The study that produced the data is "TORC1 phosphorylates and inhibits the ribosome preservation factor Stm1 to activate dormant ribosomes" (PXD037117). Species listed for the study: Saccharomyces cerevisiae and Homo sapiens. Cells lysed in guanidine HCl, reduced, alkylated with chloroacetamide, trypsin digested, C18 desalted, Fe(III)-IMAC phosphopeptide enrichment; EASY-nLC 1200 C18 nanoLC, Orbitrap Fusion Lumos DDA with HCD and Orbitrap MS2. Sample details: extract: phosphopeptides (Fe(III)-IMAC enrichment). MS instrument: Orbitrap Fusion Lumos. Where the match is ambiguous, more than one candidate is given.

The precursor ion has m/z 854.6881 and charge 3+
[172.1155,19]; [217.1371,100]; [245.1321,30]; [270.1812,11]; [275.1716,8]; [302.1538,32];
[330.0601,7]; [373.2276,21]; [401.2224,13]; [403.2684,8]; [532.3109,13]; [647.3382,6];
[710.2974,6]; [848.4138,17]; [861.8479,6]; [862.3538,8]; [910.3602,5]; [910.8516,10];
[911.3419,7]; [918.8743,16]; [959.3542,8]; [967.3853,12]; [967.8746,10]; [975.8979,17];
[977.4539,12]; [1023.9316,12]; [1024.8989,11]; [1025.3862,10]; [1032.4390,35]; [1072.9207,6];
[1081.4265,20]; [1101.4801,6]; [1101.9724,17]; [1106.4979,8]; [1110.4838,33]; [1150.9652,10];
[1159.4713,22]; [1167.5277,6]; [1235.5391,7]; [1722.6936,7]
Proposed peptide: MIGVLNNSSES(ph)DEEESNDEKQK
Posterior probability: 0.65
Could also be: MIGVLNNS(ph)SESDEEESNDEKQK, 0.20; MIGVLNNSS(ph)ESDEEESNDEKQK, 0.15
Localization is not certain.
Observed mass: 2561.042 Da
Explained peaks (best match): 275.1716 (y2), 403.2684 (y3), 532.3109 (y4), 647.3382 (y5), 848.4138 (y7), 977.4539 (y8), 1106.4979 (y9), 1235.5391 (y10), 1081.4265 (y18^2+), 1159.4713 (y20^2+), 245.1321 (b2), 302.1538 (b3), 401.2224 (b4), 710.2974 (y12-H3PO4^2+), 1722.6936 (y15-H3PO4), 861.8479 (y15-H3PO4^2+), 918.8743 (y16-H3PO4^2+), 959.3542 (y16-NH3^2+), 975.8979 (y17-H3PO4^2+), 1032.4390 (y18-H3PO4^2+), 1072.9207 (y18-NH3^2+), 1110.4838 (y20-H3PO4^2+), 1150.9652 (y20-NH3^2+), 217.1371 (a2), 373.2276 (a4), 270.1812 (int(IGV)), 862.3538 (y15-H3PO4^2+ iso1)